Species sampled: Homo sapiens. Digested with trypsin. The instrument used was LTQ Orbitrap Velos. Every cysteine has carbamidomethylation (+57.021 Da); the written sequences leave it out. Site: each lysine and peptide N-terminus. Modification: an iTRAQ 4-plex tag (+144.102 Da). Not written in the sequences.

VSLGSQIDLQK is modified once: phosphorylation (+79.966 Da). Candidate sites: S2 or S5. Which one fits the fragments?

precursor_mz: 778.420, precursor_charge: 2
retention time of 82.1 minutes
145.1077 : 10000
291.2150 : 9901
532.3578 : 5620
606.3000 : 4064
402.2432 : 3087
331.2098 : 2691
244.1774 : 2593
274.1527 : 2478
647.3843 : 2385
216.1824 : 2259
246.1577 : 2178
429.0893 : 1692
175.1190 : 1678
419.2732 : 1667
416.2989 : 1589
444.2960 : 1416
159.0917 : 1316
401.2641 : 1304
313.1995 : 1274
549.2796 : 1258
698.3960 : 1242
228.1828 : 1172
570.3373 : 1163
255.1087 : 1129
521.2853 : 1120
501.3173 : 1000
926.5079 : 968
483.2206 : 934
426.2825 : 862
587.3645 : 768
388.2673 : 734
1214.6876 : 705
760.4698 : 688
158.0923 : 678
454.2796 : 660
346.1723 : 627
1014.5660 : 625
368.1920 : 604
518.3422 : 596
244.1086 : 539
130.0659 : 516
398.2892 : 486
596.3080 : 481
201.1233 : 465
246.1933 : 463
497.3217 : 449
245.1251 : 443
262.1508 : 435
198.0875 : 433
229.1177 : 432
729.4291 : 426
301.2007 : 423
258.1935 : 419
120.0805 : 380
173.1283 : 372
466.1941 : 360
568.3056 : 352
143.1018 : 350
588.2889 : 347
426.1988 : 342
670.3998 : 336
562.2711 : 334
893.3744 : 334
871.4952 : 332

Site: S5. Peptide: VSLGS(+79.97)QIDLQK. It is S5, and not S2, that fits b_2 at 331.2098, b_3 at 444.2960 and b_4 at 501.3173.

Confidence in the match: 0.99
Annotation:
  145.1077 intact tag
  173.1283 int SL-CO
  201.1233 int SL
  216.1824 a_1
  229.1177 int ID
  244.1774 b_1
  291.2150 y_1
  313.1995 b_2-H2O
  331.2098 b_2
  401.2641 y_2-H2O
  402.2432 y_2-NH3
  416.2989 a_3
  419.2732 y_2
  426.2825 b_3-H2O
  444.2960 b_3
  501.3173 b_4
  532.3578 y_3
  570.3373 b_5-H3PO4
  647.3843 y_4
  698.3960 b_6-H3PO4
  729.4291 prec-H3PO4++
  760.4698 y_5
  871.4952 y_6-NH3
  926.5079 b_8-H3PO4
  1014.5660 y_8-H3PO4
  1214.6876 y_10-H3PO4